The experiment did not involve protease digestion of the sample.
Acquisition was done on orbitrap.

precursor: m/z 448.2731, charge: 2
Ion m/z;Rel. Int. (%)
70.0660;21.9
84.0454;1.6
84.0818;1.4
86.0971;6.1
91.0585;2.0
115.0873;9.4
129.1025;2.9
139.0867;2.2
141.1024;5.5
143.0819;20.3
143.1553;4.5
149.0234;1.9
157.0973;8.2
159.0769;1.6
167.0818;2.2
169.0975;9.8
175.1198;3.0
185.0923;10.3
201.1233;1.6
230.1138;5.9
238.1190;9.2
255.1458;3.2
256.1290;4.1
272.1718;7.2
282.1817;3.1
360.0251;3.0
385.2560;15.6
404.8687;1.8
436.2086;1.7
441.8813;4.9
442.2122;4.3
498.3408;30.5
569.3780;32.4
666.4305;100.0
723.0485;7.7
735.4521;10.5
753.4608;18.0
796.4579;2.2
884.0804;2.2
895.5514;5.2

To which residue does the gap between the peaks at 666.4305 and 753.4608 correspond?
The spacing comes out at 87.0303. That corresponds to serine (S), residue mass 87.0320.

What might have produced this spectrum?
#1 AASPAILPR (99%)

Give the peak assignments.
mz,ion
70.0660,immonium P
86.0971,immonium L/I
115.0873,a2
141.1024,internal PA-28
143.0819,b2
157.0973,internal SP-28
159.0769,internal AS
167.0818,internal SP-18
169.0975,internal PA
175.1198,y1
185.0923,internal SP
230.1138,b3
238.1190,internal ASP-18
255.1458,y2-17
256.1290,internal ASP
272.1718,y2
282.1817,internal PAI
385.2560,y3
498.3408,y4
569.3780,y5
666.4305,y6
735.4521,y7-18
753.4608,y7

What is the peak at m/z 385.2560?
The peak at m/z 385.2560 is the ion y3, which here means the last 3 residues (LPR), charge 1+.

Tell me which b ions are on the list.
b2 and b3.

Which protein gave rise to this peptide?
UL16-binding protein 3 (ULBP3, Q9BZM4), residues 4 to 12.